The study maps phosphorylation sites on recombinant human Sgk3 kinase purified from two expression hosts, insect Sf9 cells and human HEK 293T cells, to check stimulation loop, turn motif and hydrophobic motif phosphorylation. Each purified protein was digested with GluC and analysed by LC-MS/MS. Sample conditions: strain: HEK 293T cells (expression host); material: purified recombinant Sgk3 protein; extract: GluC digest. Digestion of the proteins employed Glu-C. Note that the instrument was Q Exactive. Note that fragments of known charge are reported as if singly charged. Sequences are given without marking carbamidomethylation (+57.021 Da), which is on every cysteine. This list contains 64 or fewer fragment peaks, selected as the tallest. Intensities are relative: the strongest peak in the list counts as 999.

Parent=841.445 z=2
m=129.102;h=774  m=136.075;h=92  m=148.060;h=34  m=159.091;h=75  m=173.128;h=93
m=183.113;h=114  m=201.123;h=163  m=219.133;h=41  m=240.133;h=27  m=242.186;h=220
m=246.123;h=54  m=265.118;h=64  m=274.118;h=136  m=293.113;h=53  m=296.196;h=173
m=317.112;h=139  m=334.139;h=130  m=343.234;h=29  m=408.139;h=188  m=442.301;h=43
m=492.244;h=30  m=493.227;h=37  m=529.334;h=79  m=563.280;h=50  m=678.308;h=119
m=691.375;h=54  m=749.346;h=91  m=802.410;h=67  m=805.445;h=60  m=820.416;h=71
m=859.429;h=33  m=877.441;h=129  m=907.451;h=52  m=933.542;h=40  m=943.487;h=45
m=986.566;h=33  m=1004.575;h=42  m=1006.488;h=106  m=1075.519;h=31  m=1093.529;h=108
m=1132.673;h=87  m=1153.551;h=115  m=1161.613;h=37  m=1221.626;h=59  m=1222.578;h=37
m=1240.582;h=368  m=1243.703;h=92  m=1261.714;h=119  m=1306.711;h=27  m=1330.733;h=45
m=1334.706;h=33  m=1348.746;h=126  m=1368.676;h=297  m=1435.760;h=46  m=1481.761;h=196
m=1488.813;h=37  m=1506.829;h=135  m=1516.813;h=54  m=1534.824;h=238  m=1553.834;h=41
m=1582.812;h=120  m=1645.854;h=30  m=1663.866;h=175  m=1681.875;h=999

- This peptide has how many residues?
  The peptide is 14 residues long.

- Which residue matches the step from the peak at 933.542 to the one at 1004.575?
  A residue mass of 71.037, that of alanine (A), matches the observed gap of 71.033.

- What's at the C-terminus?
  The residue is glutamate (E).

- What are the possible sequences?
  VTLKSFEKAKESWE
Probability correct: 99%

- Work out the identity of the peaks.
  148.060 [y1]; 159.091 [immonium W]; 173.128 [a2]; 183.113 [b2-H2O]; 201.123 [b2]; 242.186 [int LK]; 246.123 [int SW-CO]; 274.118 [int SW]; 296.196 [b3-H2O]; 334.139 [y2]; 343.234 [int TLK]; 442.301 [b4]; 492.244 [int KSFE]; 529.334 [b5]; 678.308 [y5]; 749.346 [y6]; 805.445 [b7]; 859.429 [y7-H2O]; 877.441 [y7]; 933.542 [b8]; 986.566 [b9-H2O]; 1004.575 [b9]; 1006.488 [y8]; 1132.673 [b10]; 1153.551 [y9]; 1222.578 [y10-H2O]; 1240.582 [y10]; 1243.703 [b11-H2O]; 1261.714 [b11]; 1330.733 [b12-H2O]; 1348.746 [b12]; 1368.676 [y11]; 1481.761 [y12]; 1506.829 [a13]; 1516.813 [b13-H2O]; 1534.824 [b13]; 1582.812 [y13]; 1681.875 [prec]

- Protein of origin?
  Peptidyl-prolyl cis-trans isomerase FKBP5 (FKBP5, Q13451), residues 245 to 258.

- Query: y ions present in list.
  y1, y2, y5, y6, y7, y8, y9, y10, y11, y12 and y13.